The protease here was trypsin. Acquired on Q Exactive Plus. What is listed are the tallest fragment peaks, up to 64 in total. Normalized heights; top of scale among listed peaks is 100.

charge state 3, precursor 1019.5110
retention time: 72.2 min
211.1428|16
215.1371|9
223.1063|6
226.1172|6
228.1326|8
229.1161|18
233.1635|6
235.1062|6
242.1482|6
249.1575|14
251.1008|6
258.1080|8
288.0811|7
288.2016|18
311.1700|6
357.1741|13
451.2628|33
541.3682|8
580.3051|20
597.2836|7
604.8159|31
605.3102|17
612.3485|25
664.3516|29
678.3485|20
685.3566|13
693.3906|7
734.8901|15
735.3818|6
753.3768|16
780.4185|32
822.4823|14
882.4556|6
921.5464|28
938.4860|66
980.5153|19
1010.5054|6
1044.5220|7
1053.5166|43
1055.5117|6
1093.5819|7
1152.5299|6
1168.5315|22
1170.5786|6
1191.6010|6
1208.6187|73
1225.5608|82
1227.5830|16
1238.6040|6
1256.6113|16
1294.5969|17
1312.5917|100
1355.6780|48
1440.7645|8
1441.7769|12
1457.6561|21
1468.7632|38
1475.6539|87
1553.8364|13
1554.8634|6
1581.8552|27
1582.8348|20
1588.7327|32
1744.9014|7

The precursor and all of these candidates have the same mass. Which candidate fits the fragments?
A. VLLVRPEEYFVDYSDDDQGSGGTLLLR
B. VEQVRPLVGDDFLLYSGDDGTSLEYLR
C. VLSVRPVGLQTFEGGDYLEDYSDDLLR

Answer: B

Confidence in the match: very strong, 99%
Identified fragments:
288.20,y_2
451.26,y_3
580.31,y_4
693.39,y_5
780.42,y_6
938.49,y_8
1053.52,y_9
1168.53,y_10
1225.56,y_11
1312.59,y_12
1475.65,y_13
1588.73,y_14
229.12,b_2
357.17,b_3
612.35,b_5
822.48,b_7
921.55,b_8
1093.58,b_10
1208.62,b_11
604.82,b_11²⁺
1355.68,b_12
678.35,b_12²⁺
1468.76,b_13
734.89,b_13²⁺
1581.86,b_14
1744.90,b_15
1294.60,y_12-H2O
1457.66,y_13-H2O
1191.60,b_11-NH3
1440.76,a_13
211.14,int PL
223.11,int YS-CO
228.13,int QV
251.10,int YS
258.11,int EQ
288.08,int GDD
597.28,int PLVGDD
1441.78,a_13+i